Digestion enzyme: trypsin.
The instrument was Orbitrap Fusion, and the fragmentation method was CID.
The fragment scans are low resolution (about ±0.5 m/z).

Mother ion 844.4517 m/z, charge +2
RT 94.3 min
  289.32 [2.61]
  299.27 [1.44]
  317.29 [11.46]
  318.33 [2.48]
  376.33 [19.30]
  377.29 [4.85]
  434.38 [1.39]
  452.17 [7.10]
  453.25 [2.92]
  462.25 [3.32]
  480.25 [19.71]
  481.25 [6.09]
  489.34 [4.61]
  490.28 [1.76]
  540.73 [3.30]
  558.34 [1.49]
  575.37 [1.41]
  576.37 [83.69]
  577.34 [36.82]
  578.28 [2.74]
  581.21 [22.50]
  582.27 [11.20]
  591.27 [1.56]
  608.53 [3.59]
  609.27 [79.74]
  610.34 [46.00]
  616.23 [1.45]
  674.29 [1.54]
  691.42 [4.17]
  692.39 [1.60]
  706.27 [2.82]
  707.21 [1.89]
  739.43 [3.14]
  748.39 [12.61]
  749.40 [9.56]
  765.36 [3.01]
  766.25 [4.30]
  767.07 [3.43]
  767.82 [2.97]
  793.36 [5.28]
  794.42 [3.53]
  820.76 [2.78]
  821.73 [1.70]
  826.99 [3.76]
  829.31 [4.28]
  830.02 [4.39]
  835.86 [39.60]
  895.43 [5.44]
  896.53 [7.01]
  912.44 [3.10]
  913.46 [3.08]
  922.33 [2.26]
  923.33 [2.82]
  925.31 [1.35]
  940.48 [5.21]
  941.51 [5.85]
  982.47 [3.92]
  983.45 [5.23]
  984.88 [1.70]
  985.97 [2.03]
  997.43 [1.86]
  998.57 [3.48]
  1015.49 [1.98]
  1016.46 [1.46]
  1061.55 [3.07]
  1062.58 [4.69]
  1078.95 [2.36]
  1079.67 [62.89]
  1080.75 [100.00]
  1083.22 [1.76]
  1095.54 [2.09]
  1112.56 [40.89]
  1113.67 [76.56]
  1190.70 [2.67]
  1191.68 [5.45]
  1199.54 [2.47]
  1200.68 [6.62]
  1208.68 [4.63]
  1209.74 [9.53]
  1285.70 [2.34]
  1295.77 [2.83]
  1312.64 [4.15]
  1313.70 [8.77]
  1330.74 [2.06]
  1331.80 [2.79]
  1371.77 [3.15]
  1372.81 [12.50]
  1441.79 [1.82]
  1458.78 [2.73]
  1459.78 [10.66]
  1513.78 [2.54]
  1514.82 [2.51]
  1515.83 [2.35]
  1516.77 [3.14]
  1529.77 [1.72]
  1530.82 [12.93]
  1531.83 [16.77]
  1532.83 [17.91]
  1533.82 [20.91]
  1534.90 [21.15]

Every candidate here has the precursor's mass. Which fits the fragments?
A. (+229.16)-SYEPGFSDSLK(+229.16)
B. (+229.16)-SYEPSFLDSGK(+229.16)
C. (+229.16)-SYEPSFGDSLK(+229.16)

Best fit: C
Matched b and y ions by option: 18 for A, 15 for B and 21 for C.

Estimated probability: 0.99
Fragment ions: 289.32 a1, 317.29 b1, 376.33 y1, 377.29 y1 M+1, 462.25 b2-H2O, 480.25 b2, 481.25 b2 M+1, 489.34 y2, 490.28 y2 M+1, 576.37 y3, 577.34 y3 M+1, 581.21 a3, 591.27 b3-H2O, 609.27 b3, 691.42 y4, 692.39 y4 M+1, 706.27 b4, 748.39 y5, 793.36 b5, 835.86 prec-H2O++, 895.43 y6, 912.44 a6, 940.48 b6, 982.47 y7, 1061.55 y8-H2O, 1062.58 y8-NH3, 1079.67 y8, 1112.56 b8, 1190.70 y9-H2O, 1191.68 y9-NH3, 1199.54 b9, 1208.68 y9, 1312.64 b10, 1371.77 y10